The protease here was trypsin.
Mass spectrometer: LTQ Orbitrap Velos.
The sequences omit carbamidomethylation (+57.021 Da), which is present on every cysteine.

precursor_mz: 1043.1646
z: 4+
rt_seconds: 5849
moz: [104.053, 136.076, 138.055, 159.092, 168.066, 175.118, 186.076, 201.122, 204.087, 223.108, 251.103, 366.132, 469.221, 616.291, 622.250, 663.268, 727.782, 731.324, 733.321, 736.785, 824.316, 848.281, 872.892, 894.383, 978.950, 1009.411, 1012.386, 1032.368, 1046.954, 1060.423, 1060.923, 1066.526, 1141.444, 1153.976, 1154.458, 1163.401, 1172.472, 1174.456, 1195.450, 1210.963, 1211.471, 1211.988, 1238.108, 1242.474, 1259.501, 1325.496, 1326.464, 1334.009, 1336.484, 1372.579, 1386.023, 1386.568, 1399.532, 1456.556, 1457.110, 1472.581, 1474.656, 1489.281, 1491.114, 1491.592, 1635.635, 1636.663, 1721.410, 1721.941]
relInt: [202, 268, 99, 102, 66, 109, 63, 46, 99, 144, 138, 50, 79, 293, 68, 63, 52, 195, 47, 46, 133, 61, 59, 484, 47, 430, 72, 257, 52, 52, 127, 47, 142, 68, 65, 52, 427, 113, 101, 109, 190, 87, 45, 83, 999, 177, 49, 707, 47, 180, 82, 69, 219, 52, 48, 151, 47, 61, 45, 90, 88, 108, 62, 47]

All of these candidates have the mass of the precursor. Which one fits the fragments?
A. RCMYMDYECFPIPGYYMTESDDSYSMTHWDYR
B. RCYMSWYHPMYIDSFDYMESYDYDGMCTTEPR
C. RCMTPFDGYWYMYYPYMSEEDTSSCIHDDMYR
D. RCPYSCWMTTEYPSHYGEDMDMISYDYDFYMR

Option D.

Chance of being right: 0.99
Fragment assignments: y_1 at 175.118, y_3 at 469.221, y_4 at 616.291, y_5 at 731.324, y_6 at 894.383, y_7 at 1009.411, y_8 at 1172.472, y_9 at 1259.501, y_10 at 1372.579, b_6 at 824.316, b_8 at 1141.444, b_9 at 1242.474, b_11 at 1472.581, b_11²⁺ at 736.785, b_12 at 1635.635, b_16²⁺ at 1060.423, b_19²⁺ at 1210.963, b_21²⁺ at 1334.009, b_22²⁺ at 1399.532, y_8-H2O at 1154.458, b_10-H2O at 1325.496, b_10-H2O²⁺ at 663.268, b_11-H2O²⁺ at 727.782, internal IS at 201.122, internal YS-CO at 223.108, internal YS at 251.103, internal SYD at 366.132, imm. M at 104.053, imm. Y at 136.076, imm. W at 159.092, b_16²⁺ iso1 at 1060.923, b_19²⁺ iso1 at 1211.471